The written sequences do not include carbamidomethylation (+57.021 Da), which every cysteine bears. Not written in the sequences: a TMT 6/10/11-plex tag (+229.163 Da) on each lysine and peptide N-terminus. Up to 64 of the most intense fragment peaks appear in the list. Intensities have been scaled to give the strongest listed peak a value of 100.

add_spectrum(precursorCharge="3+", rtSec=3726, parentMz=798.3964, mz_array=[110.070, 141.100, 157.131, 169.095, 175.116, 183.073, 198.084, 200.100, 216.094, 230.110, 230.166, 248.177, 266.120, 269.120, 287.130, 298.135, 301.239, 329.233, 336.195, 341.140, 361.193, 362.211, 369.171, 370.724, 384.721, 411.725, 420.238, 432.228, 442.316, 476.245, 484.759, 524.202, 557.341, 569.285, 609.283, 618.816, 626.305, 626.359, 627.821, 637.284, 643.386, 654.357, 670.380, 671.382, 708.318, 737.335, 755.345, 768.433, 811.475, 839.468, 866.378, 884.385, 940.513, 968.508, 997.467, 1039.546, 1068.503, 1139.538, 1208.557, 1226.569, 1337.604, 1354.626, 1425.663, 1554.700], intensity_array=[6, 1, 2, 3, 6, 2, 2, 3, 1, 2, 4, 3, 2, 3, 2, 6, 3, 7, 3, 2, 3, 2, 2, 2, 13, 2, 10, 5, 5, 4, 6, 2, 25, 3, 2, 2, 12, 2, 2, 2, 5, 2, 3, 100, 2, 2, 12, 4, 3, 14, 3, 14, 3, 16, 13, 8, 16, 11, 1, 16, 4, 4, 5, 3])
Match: VIDNPAEAQSAALEEGHAWR (firm, 99%)
Modified residues: only the fixed ones
Molecular formula: C101[13C]4H162N29[15N]O34
Source protein: Growth factor receptor-bound protein 10 (Grb10, Q60760)
Position in protein: 471-490
Species: Mus musculus
Fragment annotation: immonium H 110.070; internal-PA-CO 141.100; internal-PA 169.095; y1 175.116; internal-QS-H2O 198.084; internal-AQ 200.100; internal-QS 216.094; internal-SAA 230.110; whole tag 230.166; internal-GHA 266.120; internal-AQS-H2O 269.120; internal-AQS 287.130; internal-PAE 298.135; a1 301.239; b1 329.233; y2 361.193; y6-H2O²⁺ 369.171; y3 432.228; b2 442.316; b3 557.341; y4 569.285; y5-NH3 609.283; y5 626.305; a4 643.386; b4-NH3 654.357; b4 671.382; y6-H2O 737.335; y6 755.345; b5 768.433; a6 811.475; b6 839.468; y7-H2O 866.378; y7 884.385; a7 940.513; b7 968.508; y8 997.467; b8 1039.546; y9 1068.503; y10 1139.538; y11-H2O 1208.557; y11 1226.569; y12-NH3 1337.604; y12 1354.626; y13 1425.663; y14 1554.700

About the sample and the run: The sample is from Mus musculus. Conditions of this sample: run type: fraction series; material: striatum; mixed conditions: vehicle + L-dopa and sitagliptin + L-dopa; fraction: fraction 05. Protease used: trypsin. Instrument: Orbitrap Exploris 240, HCD.